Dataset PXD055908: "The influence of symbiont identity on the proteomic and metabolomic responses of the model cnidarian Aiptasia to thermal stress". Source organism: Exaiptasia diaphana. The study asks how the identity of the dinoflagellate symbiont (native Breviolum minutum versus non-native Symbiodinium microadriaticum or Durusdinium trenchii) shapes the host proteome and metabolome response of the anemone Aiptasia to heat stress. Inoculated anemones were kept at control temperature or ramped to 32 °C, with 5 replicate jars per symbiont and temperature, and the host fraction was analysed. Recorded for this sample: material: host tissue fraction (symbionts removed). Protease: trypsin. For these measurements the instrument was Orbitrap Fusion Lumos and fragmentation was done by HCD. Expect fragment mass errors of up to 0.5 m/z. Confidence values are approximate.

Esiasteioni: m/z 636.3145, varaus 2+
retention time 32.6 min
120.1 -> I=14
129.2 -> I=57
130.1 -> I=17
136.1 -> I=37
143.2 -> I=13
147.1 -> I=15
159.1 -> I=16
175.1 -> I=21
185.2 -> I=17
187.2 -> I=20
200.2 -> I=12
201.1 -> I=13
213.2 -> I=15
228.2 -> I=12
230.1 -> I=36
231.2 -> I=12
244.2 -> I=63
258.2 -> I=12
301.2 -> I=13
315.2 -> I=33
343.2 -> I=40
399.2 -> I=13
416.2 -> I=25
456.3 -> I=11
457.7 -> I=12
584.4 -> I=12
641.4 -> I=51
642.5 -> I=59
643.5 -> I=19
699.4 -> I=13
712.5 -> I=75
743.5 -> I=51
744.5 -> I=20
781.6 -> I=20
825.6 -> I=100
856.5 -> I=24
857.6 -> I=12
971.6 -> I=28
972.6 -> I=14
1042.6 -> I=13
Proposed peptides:
  DNADITPEQLR (high, 99%)
Monoisotopic mass: 1270.6153 Da
Matched intensity: 34%
Bonds covered: 6 of 10
From protein: Acetyl-coenzyme A synthetase (A0A913XKK6)
Neutral mass: 1270.614 Da
Explained peaks:
642.5 y5
743.5 y6
230.1 b2
971.6 y8
416.2 b4
856.5 y7
175.1 y1
744.5 y6 isotope
643.5 y5 isotope
213.2 b2-NH3
972.6 y8 isotope
1042.6 y9
301.2 b3
399.2 b4-NH3
857.6 y7 isotope